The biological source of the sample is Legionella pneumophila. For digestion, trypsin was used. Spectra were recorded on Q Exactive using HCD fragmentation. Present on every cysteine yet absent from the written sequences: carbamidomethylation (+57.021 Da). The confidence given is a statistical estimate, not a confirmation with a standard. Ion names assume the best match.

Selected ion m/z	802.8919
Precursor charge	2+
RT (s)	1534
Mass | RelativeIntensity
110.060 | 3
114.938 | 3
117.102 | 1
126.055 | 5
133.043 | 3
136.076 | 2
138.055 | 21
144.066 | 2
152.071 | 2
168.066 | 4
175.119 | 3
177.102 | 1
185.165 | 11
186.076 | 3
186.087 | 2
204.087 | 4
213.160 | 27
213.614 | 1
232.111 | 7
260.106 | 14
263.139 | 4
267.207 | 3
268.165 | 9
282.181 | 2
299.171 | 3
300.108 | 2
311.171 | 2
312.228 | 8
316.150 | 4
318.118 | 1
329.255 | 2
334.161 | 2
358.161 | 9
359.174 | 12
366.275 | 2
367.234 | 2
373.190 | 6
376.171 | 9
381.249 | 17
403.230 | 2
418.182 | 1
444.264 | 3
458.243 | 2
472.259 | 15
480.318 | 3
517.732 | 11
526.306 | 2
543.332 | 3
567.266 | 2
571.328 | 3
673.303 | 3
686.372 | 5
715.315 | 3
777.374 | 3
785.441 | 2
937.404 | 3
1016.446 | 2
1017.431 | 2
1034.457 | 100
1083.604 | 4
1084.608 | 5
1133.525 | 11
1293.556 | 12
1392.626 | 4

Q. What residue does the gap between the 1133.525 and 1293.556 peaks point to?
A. A difference of 160.031 is observed; it matches cysteine (C) with carbamidomethylation, residue mass 160.031.

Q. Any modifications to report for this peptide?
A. Yes, deamidation on Q11.

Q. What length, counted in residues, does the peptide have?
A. The peptide is 14 residues long.

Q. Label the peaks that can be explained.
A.
175.119	y1 +R
403.230	y3 +VE
777.374	y7
937.404	y8 +C
1034.457	y9 +P
517.732	y9 2+
1133.525	y10 +V
567.266	y10 2+
1293.556	y11 +C
1392.626	y12 +V
213.160	b2 +VL
312.228	b3 +V
472.259	b4 +C
571.328	b5 +V
1016.446	y9-H2O
1017.431	y9-NH3
185.165	a2
444.264	a4
543.332	a5
232.111	int VC-CO
260.106	int VC
358.161	int Q(deam)VE
359.174	int VCV
373.190	int LVC
133.043	C(cam) immonium

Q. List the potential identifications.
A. VLVCVPCGSTQ(deam)VER
Chance of being right: 95%
Next best: none found

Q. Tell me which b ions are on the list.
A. b2, b3, b4 and b5.

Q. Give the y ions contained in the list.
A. y1, y3, y7, y8, y9, y10, y11 and y12.

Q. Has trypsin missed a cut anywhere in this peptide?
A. No, none.